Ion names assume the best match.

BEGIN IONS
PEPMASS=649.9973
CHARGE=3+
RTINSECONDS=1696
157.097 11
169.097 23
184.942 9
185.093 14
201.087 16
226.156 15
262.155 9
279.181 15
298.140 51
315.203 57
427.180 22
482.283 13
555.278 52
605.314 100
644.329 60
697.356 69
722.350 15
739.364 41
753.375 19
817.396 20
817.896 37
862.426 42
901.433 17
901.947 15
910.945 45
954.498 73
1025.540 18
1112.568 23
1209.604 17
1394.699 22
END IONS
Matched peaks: 315.203 [y3], 954.498 [y9], 1025.540 [y10], 1112.568 [y11], 1209.604 [y12], 605.314 [y12^2+], 697.356 [y14^2+], 226.156 [b2], 555.278 [b5], 739.364 [b7], 817.396 [b16^2+], 901.433 [b18^2+], 753.375 [y15-17^2+], 817.896 [y16-17^2+], 279.181 [b3-18], 644.329 [precursor-17^3+], 157.097 [int PS-28], 169.097 [int PA], 185.093 [int PS], 201.087 [int AE], 298.140 [int PAE], 427.180 [int PAEE]
Rank 1: KPAEEPSPSAGEARPEPAK, highly likely
Modified residues: none
Precursor error: +0.2 ppm
Protein: Probable septum site-determining protein MinC (minC, Q9HYZ7)
Residues: 126-144
Species: Pseudomonas aeruginosa
Precursor neutral mass: 1946.970 Da
Order not fixed by the main ion series: K1-P2, A3-E5, P6-S7, G11-E16, P17-A18

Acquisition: The sample was prepared from Pseudomonas aeruginosa PAO1. Sample details: material: cells; medium: M9 minimal medium; time: 16 h (mid-log phase). The protease here was trypsin. The experiment used Q Exactive as its mass spectrometer.